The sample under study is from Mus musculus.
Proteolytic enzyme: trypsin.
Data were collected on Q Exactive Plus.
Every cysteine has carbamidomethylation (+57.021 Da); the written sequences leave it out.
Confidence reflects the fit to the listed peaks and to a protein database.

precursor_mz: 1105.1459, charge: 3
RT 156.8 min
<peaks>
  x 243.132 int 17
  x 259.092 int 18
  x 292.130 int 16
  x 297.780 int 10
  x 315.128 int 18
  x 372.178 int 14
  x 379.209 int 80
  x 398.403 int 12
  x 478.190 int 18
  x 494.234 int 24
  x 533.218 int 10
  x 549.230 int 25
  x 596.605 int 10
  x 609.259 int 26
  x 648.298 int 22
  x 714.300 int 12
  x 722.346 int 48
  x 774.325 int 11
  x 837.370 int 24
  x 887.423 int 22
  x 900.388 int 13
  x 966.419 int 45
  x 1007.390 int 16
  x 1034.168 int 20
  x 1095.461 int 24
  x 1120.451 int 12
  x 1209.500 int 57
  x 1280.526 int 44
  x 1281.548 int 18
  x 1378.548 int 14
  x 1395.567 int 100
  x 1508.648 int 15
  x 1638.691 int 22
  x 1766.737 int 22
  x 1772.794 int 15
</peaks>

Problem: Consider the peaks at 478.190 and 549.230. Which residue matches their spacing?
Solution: The two peaks differ by 71.040; this matches alanine (A), residue mass 71.037.

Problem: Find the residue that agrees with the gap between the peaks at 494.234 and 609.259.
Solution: Difference 115.025, in line with aspartate (D) (residue mass 115.027).

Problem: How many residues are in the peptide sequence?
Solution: 29 residues in total.

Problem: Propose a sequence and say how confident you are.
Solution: ADYQAVDDEIEANIEEIDANEEDIDDGFR, high

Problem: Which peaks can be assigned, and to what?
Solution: y3 at 379.21, y4 at 494.23, y5 at 609.26, y6 at 722.35, y7 at 837.37, y8 at 966.42, y9 at 1095.46, y10 at 1209.50, y11 at 1280.53, y12 at 1395.57, y13 at 1508.65, y15 at 1766.74, b4 at 478.19, b5 at 549.23, b6 at 648.30, b9 at 1007.39, y12-NH3 at 1378.55, internal-EI at 243.13, internal-EE at 259.09, internal-YQ at 292.13, internal-EAN at 315.13, internal-EIE at 372.18

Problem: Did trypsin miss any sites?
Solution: No.